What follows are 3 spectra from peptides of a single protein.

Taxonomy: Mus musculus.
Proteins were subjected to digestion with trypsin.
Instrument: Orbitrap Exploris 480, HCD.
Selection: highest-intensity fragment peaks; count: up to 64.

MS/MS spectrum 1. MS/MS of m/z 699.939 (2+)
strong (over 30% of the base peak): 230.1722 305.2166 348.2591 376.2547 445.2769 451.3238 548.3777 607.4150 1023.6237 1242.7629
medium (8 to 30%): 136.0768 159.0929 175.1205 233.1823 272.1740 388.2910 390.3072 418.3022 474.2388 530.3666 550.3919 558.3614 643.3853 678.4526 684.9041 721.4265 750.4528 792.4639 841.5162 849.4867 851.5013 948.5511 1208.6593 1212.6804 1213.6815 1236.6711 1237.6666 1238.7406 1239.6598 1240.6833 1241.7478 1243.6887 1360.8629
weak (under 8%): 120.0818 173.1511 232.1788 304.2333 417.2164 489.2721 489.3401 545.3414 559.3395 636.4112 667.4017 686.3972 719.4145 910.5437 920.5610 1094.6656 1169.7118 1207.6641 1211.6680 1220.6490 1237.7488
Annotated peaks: 451.3238 [y(1) +K(tmtpro)], 548.3777 [y(2) +P], 910.5437 [y(5) +FNT], 418.3022 [b(1) +(tmtpro)-L], 489.3401 [b(2) +A], 636.4112 [b(3) +F], 750.4528 [b(4) +N], 851.5013 [b(5) +T], 948.5511 [b(6) +P], 530.3666 [y(2)-H2O], 390.3072 [a(1)], 920.5610 [a(6)], 120.0818 [imm(F)], 305.2166 [whole tag]
Interpretation: (tmtpro)-LAFNTPK(tmtpro) 99%

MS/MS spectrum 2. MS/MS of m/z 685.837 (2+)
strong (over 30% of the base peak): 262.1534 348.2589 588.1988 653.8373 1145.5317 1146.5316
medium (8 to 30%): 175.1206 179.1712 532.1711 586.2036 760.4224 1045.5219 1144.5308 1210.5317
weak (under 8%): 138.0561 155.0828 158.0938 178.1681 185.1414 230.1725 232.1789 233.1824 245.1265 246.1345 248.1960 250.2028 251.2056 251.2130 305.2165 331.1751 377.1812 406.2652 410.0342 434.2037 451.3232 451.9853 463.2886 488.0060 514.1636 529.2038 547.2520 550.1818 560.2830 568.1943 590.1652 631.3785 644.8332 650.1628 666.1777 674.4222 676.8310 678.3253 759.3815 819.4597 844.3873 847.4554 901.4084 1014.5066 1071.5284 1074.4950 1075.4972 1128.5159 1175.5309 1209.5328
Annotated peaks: 175.1206 [y(1) +R], 262.1534 [y(2) +S], 377.1812 [y(3) +D], 406.2652 [b(1) +(tmtpro)-T], 463.2886 [b(2) +G], 631.3785 [b(4) +PA], 760.4224 [b(5) +E], 847.4554 [b(6) +S], 158.0938 [y(1)-NH3], 245.1265 [y(2)-NH3], 547.2520 [y(5)-CH4SO], 844.3873 [y(8)-CH4SO], 901.4084 [y(9)-CH4SO], 1045.5219 [b(8)-CH4SO], 819.4597 [a(6)], 653.8373 [precursor-CH4SO²⁺], 676.8310 [precursor-H2O²⁺], 305.2165 [whole tag]
Interpretation: (tmtpro)-TGPAESM(ox)DSR 99%

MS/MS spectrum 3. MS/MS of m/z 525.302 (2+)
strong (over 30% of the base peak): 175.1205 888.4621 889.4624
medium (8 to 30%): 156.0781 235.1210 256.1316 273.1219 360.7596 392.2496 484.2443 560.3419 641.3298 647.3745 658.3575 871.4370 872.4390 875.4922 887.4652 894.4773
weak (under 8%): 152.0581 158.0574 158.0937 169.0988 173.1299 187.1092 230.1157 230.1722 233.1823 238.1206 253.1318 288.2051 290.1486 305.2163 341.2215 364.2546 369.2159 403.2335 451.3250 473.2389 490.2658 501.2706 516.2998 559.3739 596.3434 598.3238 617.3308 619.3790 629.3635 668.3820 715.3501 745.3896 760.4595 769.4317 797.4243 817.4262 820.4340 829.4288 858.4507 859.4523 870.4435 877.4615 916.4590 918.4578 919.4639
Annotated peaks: 175.1205 [y(1) +R], 290.1486 [y(2) +D], 403.2335 [y(3) +I], 490.2658 [y(4) +S], 658.3575 [y(6) +PA], 392.2496 [b(1) +(tmtpro)-S], 560.3419 [b(3) +PA], 647.3745 [b(4) +S], 760.4595 [b(5) +I], 875.4922 [b(6) +D], 158.0937 [y(1)-NH3], 273.1219 [y(2)-NH3], 473.2389 [y(4)-NH3], 641.3298 [y(6)-NH3], 629.3635 [b(4)-H2O], 364.2546 [a(1)], 619.3790 [a(4)], 516.2998 [precursor-H2O²⁺], 238.1206 [int PAS-H2O], 256.1316 [int PAS], 369.2159 [int PASI], 484.2443 [int PASID], 305.2163 [whole tag]
Interpretation: (tmtpro)-SPASIDR 99%

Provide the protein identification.
Signal-induced proliferation-associated 1-like protein 1 (Sipa1l1, Q8C0T5).